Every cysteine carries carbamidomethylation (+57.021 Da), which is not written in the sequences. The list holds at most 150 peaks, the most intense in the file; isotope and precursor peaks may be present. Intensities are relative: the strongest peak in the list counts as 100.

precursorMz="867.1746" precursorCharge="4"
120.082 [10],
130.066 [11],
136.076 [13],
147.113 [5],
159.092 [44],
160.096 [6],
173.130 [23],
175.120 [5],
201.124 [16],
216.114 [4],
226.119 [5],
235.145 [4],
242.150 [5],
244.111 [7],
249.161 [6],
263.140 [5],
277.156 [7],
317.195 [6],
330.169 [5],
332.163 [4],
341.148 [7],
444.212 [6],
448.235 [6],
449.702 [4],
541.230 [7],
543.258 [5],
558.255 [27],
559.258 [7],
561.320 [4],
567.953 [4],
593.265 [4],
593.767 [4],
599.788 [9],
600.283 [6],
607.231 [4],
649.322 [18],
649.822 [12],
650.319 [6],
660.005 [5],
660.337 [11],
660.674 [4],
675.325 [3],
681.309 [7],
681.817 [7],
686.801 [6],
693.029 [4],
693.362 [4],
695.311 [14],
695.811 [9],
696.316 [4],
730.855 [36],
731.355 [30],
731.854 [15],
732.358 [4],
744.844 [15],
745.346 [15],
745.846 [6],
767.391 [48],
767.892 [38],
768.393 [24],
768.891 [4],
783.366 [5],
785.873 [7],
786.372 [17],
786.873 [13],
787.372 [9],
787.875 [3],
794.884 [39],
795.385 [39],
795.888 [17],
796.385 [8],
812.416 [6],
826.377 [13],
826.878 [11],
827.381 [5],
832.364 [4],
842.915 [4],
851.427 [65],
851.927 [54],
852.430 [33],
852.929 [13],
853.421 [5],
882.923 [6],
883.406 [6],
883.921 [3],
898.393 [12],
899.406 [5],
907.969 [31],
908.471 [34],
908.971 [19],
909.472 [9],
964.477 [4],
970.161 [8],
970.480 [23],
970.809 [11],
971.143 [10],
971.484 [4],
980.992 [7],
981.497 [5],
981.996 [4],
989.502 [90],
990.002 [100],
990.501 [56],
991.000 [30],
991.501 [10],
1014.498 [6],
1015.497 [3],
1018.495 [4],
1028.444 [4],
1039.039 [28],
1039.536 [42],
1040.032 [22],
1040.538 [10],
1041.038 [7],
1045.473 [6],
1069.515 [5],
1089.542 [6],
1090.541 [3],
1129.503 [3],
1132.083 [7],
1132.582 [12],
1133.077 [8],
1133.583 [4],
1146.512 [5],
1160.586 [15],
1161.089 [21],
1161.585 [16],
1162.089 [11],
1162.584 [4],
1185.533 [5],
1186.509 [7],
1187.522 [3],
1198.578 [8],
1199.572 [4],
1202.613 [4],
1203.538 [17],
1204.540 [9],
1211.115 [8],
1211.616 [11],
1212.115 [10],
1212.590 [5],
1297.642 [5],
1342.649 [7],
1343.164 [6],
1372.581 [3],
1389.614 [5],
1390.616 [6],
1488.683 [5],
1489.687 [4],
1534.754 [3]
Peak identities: 175.12 is y1, 317.20 is y3, 448.24 is y4, 561.32 is y5, 812.42 is y7, 1069.52 is y9, 1198.58 is y10, 599.79 is y10 2+, 1297.64 is y11, 649.32 is y11 2+, 730.86 is y12 2+, 794.88 is y13 2+, 851.43 is y14 2+, 567.95 is y14 3+, 907.97 is y15 2+, 989.50 is y16 2+, 660.01 is y16 3+, 1039.04 is y17 2+, 693.03 is y17 3+, 1132.08 is y18 2+, 1160.59 is y19 2+, 1211.12 is y20 2+, 201.12 is b2, 330.17 is b3, 444.21 is b4, 558.26 is b5, 783.37 is b7, 898.39 is b8, 1045.47 is b9, 1146.51 is b10, 1203.54 is b11, 1389.61 is b12, 1488.68 is b13, 785.87 is y13-H2O 2+, 786.37 is y13-NH3 2+, 842.92 is y14-NH3 2+, 980.99 is y16-NH3 2+, 541.23 is b5-NH3, 1028.44 is b9-NH3, 1185.53 is b11-H2O, 1186.51 is b11-NH3, 1372.58 is b12-NH3, 173.13 is a2, 216.11 is int. GW-CO, 226.12 is int. PQ, 235.15 is int. VY-CO, 242.15 is int. LQ, 244.11 is int. GW, 249.16 is int. YL-CO, 263.14 is int. VY, 277.16 is int. YL, 341.15 is int. PQD, 120.08 is Imm-F, 136.08 is Imm-Y, 159.09 is Imm-W, 160.10 is Imm-W isotope, 559.26 is b5 isotope, 649.82 is y11 2+ isotope, 650.32 is y11 2+ 2nd isotope, 660.34 is y16 3+ isotope, 660.67 is y16 3+ 2nd isotope, 693.36 is y17 3+ isotope, 731.36 is y12 2+ isotope, 731.85 is y12 2+ 2nd isotope, 732.36 is y12 2+ 3rd isotope, 786.87 is y13-NH3 2+ isotope, 787.37 is y13-NH3 2+ 2nd isotope, 787.88 is y13-NH3 2+ 3rd isotope, 795.39 is y13 2+ isotope, 795.89 is y13 2+ 2nd isotope, 796.39 is y13 2+ 3rd isotope, 851.93 is y14 2+ isotope, 852.43 is y14 2+ 2nd isotope, 852.93 is y14 2+ 3rd isotope, 908.47 is y15 2+ isotope, 908.97 is y15 2+ 2nd isotope, 909.47 is y15 2+ 3rd isotope, 981.50 is y16-NH3 2+ isotope, 982.00 is y16-NH3 2+ 2nd isotope, 990.00 is y16 2+ isotope, 990.50 is y16 2+ 2nd isotope, 991.00 is y16 2+ 3rd isotope, 1039.54 is y17 2+ isotope, 1040.03 is y17 2+ 2nd isotope, 1040.54 is y17 2+ 3rd isotope, 1132.58 is y18 2+ isotope, 1133.08 is y18 2+ 2nd isotope, 1133.58 is y18 2+ 3rd isotope, 1161.09 is y19 2+ isotope, 1161.59 is y19 2+ 2nd isotope, 1162.09 is y19 2+ 3rd isotope, 1187.52 is b11-NH3 isotope, 1199.57 is y10 isotope, 1204.54 is b11 isotope, 1211.62 is y20 2+ isotope, 1212.12 is y20 2+ 2nd isotope, 1390.62 is b12 isotope, 1489.69 is b13 isotope
Ranking: {"TVENNPQDFTGWVYLLQYVEQENHLMAAR": "very strong, 99%"}
Modifications: none
Calculated mass: 3464.6459 Da
Intensity explained: 77%
Protein: Pre-mRNA-processing factor 39 (PRPF39, Q86UA1)
Position in protein: 87-115
Neutral mass: 3464.669 Da
Order taken from the database: T1-V2, P6-Q7, Q21-E22, N23-H24

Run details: Organism of origin: Homo sapiens. Protease: trypsin. These are HCD spectra.